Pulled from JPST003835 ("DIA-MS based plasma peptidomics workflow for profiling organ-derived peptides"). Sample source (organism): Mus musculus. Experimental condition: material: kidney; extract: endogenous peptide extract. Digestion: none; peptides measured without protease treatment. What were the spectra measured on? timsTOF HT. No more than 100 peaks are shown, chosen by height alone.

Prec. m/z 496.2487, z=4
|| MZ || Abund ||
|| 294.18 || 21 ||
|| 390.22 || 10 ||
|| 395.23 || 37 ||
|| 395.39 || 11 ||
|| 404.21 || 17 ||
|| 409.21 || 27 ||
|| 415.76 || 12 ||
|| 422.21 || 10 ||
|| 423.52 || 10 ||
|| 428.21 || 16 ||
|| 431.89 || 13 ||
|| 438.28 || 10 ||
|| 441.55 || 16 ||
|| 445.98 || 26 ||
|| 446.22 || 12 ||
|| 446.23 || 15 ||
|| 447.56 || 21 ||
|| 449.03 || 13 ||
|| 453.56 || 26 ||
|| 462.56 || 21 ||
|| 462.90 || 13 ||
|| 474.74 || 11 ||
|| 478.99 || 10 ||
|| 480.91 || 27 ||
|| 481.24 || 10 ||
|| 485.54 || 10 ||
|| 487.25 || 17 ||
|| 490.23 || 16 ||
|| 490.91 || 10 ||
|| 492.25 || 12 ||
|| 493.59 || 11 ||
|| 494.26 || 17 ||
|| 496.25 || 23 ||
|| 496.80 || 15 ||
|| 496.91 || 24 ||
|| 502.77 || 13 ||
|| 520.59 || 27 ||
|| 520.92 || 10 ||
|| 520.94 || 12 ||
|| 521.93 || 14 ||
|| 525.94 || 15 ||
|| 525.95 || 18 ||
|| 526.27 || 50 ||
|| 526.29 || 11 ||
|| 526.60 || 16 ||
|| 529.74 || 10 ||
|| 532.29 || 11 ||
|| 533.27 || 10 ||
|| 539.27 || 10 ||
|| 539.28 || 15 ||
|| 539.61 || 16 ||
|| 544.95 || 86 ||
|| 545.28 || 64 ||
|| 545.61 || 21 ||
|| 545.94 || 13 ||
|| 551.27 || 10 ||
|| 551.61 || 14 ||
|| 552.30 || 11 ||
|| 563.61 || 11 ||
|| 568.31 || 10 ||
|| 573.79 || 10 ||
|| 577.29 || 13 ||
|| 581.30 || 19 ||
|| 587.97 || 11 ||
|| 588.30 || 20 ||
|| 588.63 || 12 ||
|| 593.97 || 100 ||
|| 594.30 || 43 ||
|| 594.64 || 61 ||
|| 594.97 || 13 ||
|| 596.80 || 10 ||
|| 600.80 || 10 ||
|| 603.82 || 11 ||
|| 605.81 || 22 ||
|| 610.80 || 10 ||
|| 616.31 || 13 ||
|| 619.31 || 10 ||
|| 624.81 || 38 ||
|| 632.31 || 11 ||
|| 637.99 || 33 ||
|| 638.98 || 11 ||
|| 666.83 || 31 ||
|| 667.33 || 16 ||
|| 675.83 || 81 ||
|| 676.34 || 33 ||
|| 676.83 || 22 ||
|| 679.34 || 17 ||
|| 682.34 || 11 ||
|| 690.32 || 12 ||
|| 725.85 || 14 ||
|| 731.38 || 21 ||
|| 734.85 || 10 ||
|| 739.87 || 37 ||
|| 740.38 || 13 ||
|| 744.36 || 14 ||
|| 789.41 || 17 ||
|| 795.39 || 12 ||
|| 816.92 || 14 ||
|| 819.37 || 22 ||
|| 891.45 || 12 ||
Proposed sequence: AMFGPKGFGRGGAESHTFK, very strong
Elemental formula: C89H132N26O24S
Theoretical neutral mass: 1980.9629 Da
Mass error: +1.4 ppm
From protein: Cysteine-rich protein 1 (Crip1, P63254)
Measured neutral mass: 1980.966 Da
Assigned peaks: y(17)+++ = 593.97 | y(16)+++ = 544.95 | y(13)++ = 675.83 | y(16)+++ isotope = 545.28 | y(17)+++ 2nd isotope = 594.64 | y(17)+++ isotope = 594.30 | y(14)++ = 739.87 | y(3) = 395.23 | y(13)++ isotope = 676.34 | y(13)-H2O++ = 666.83 | parent++++ = 496.25 | b(8)-NH3 = 819.37 | y(13)++ 2nd isotope = 676.83 | y(2) = 294.18 | y(16)+++ 2nd isotope = 545.61 | y(13)-H2O++ isotope = 667.33 | y(15)+++ = 525.94 | y(16)++ = 816.92 | b(15)++ = 725.85 | y(12)+++ = 431.89 | y(14)++ isotope = 740.38 | b(14)++ = 682.34 | b(17)+++ = 563.61 | y(14)+++ = 493.59 | y(4) = 532.29 | y(11)++ = 573.79 | y(5) = 619.31